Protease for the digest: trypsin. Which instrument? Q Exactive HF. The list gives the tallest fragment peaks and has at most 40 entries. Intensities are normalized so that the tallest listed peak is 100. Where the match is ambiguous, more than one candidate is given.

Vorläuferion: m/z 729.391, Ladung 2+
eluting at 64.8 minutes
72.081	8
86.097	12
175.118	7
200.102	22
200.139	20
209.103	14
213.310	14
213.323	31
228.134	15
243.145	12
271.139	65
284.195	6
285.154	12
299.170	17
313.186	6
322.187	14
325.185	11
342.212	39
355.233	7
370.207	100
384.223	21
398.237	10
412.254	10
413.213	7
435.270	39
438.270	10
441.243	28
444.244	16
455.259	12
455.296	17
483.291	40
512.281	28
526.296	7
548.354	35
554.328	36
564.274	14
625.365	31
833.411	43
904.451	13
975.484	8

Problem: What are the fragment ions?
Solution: y1 +R (175.12), y4 +PYE (564.27), y7 +PTA (833.41), y8 +A (904.45), y9 +A (975.48), b3 +AGA (200.10), b4 +A (271.14), b5 +V (370.21), b6 +I (483.29), b7 +A (554.33), b8 +A (625.37), a4 (243.15), a5 (342.21), a6 (455.30), int. AVI (284.20), int. GAAV (299.17), int. AAVI (355.23), imm(V) (72.08), imm(L/I) (86.10)

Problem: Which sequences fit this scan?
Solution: AGAAVIAAPTAPYER
Chance of being right: 99%

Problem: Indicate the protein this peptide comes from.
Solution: Sulfate adenylyltransferase (MET3, Q8TG24), residues 477 to 491.

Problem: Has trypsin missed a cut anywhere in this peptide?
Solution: No, none.

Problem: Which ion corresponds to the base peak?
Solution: The identity of the m/z 370.207 peak is b5: the first 5 residues (AGAAV), charge 1+.